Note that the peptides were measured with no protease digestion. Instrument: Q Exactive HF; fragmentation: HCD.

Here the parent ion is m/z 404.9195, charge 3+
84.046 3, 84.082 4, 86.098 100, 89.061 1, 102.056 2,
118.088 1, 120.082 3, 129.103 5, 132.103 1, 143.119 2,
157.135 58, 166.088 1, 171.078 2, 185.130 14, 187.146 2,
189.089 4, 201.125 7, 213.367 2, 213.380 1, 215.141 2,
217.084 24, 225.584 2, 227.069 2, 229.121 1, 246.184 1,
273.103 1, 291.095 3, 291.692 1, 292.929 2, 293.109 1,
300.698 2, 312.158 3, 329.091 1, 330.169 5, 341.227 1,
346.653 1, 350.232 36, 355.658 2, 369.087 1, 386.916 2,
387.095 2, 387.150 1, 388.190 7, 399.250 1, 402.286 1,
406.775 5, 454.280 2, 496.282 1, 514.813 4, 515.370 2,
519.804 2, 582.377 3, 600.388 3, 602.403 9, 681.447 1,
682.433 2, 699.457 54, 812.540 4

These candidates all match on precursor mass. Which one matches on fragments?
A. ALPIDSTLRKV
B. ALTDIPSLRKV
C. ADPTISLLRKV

Choose B, ALTDIPSLRKV. Matched b and y ions: 6 for A, 11 for B and 4 for C.

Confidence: 99%
Peak annotations:
- y1, 118.088
- y2, 246.184
- y3, 402.286
- y4, 515.370
- y5, 602.403
- y6, 699.457
- y6++, 350.232
- y7, 812.540
- y7++, 406.775
- y9++, 514.813
- b2, 185.130
- y6-H2O, 681.447
- y6-NH3, 682.433
- y6-H2O++, 341.227
- b5-H2O, 496.282
- a2, 157.135
- LT-CO internal, 187.146
- TD-CO internal, 189.089
- SL internal, 201.125
- LT internal, 215.141
- TD internal, 217.084
- DI internal, 229.121
- LTD-H2O internal, 312.158
- LTD internal, 330.169
- PSLR internal, 454.280
- PSLRK internal, 582.377
- imm. K-NH3, 84.082
- imm. L/I, 86.098